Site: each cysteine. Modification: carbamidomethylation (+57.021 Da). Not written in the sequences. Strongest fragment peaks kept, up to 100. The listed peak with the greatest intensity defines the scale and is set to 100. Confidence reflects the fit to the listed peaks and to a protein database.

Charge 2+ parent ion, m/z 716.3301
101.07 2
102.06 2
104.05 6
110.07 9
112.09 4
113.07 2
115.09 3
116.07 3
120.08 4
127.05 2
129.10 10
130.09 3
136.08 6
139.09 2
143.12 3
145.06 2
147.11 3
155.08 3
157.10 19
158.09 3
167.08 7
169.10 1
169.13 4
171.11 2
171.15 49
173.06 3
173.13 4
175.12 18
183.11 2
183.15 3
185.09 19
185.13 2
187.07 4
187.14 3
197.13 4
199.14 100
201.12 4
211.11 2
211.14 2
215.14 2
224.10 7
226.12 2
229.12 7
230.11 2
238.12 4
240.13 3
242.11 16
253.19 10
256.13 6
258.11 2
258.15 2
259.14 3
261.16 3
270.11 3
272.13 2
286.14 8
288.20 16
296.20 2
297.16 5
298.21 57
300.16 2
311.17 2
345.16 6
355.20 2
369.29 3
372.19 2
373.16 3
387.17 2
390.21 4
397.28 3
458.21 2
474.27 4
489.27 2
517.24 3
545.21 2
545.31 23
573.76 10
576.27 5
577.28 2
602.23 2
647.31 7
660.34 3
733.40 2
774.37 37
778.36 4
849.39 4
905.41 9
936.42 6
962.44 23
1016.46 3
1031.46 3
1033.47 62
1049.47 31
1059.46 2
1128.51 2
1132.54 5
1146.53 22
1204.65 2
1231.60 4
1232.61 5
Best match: GDLPSGMGGDAGELR
Assignment confidence: 99%
Mods: none
Formula: C57H94N18O23S
Calculated mass: 1430.6460 Da
Organism: Bordetella bronchiseptica
Precursor neutral mass: 1430.646 Da
Order taken from the database: G1-D2, G12-E13
Marked peaks: E immonium at 102.06, M immonium at 104.05, R-NH3 immonium at 112.09, a2 at 145.06, y1-NH3 at 158.09, b2 at 173.06, y1 at 175.12, int PSG-H2O at 224.10, int PSG at 242.11, int AGE at 258.11, a3 at 258.15, b3 at 286.14, y2 at 288.20, int GEL at 300.16, int LPSG at 355.20, int PSGM at 373.16, y4 at 474.27, y5 at 545.31, y12^2+ at 573.76, y6 at 660.34, y8 at 774.37, y9 at 905.41, y10 at 962.44, y11-H2O at 1031.46, y11 at 1049.47, y12-H2O at 1128.51, y12 at 1146.53
Likely interfering peptide: VVVVPSAMAGETNR (2+, m/z 715.38): b2 at 199.14, b3 at 298.21, y3 at 390.21, b4 at 397.28, y5 at 576.27, y6 at 647.31, y8 at 849.39, y9 at 936.42, y10 at 1033.47, y11 at 1132.54, y12 at 1231.60

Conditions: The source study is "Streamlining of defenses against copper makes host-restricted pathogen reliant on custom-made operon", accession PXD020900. Sample from Bordetella bronchiseptica. The sample: material: cells; medium: Stainer-Scholte medium. Cleaved with trypsin. Source instrument: Q Exactive.